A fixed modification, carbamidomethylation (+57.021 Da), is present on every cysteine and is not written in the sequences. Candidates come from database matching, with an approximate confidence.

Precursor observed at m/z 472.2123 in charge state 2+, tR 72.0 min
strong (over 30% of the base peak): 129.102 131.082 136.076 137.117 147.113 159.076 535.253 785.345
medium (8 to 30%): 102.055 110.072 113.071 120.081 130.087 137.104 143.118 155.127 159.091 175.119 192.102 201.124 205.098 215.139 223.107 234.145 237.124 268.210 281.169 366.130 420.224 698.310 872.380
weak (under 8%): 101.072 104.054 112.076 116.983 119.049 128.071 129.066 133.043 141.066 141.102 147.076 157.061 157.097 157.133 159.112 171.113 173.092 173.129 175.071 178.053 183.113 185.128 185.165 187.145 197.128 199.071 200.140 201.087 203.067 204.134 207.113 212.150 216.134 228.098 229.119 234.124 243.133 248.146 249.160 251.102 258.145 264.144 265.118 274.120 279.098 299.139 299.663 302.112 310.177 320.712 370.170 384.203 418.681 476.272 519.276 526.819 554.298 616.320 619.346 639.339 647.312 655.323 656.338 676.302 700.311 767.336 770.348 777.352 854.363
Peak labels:
147.113 → y1 +K
234.145 → y2 +S
420.224 → y3 +W
535.253 → y4 +D
698.310 → y5 +Y
785.345 → y6 +S
872.380 → y7 +S
159.076 → b2 +AS
129.102 → y1-H2O
130.087 → y1-NH3
216.134 → y2-H2O
767.336 → y6-H2O
854.363 → y7-H2O
141.066 → b2-H2O
228.098 → b3-H2O
131.082 → a2
147.076 → internal SS-CO
157.061 → internal SS-H2O
175.071 → internal SS
223.107 → internal SY-CO
251.102 → internal SY
274.120 → internal WS
279.098 → internal YD
302.112 → internal DW
366.130 → internal SYD
136.076 → imm Y
159.091 → imm W
Candidates, best first: {"ASSYDWSK": 0.99}
Modifications: none
Formula: C42H58N10O15
Precursor mass error: +1.8 ppm
Intensity explained: 53%
Residues whose order the peaks leave open: none

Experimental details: The sample analysed here came from Homo sapiens. The sample: material: prostate tissue, FFPE radical prostatectomy; extract: whole cell protein extract, FASP digest; method: super-SILAC spike-in, SAX fractionation, Q Exactive. Fragmentation type: HCD.